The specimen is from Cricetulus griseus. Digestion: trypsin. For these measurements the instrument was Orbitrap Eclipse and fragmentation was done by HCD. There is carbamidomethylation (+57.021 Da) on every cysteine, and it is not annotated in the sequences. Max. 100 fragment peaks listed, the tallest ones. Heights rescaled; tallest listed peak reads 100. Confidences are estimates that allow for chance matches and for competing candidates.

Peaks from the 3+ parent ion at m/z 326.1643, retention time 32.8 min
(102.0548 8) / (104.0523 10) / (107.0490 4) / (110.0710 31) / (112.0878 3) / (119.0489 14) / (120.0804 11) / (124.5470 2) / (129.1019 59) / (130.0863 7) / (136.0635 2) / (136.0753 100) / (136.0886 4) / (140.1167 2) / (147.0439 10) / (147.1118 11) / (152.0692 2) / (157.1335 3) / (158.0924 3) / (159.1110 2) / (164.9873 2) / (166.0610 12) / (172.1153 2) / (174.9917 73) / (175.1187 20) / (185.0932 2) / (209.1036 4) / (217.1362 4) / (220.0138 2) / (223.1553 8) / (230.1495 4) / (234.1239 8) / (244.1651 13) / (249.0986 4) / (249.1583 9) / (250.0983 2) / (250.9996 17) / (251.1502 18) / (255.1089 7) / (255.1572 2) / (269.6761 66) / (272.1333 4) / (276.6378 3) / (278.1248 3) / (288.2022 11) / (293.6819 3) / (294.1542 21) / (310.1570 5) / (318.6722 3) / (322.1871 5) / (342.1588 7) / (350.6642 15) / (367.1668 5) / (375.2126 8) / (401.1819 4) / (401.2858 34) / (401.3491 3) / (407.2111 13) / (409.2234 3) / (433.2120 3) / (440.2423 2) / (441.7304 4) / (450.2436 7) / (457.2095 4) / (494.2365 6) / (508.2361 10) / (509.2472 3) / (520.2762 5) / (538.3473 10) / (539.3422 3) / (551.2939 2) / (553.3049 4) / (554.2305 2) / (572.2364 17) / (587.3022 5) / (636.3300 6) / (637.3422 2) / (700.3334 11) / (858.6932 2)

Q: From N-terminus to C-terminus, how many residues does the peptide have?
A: 7 residues in total.

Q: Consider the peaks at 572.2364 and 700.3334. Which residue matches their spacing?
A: Difference 128.0970, in line with lysine (K) (residue mass 128.0950).

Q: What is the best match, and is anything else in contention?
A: YIKDYM[Oxidation]K
Probability correct: 0.99
Competing matches: none close

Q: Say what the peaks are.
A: 147.1118 y1 | 457.2095 y3 | 572.2364 y4 | 700.3334 y5 | 350.6642 y5^2+ | 407.2111 y6^2+ | 520.2762 b4 | 129.1019 y1-H2O | 130.0863 y1-NH3 | 230.1495 y2-CH4SO | 508.2361 y4-CH4SO | 554.2305 y4-H2O | 636.3300 y5-CH4SO | 318.6722 y5-CH4SO^2+ | 342.1588 y5-NH3^2+ | 375.2126 y6-CH4SO^2+ | 249.1583 a2 | 104.0523 imm. M | 136.0753 imm. Y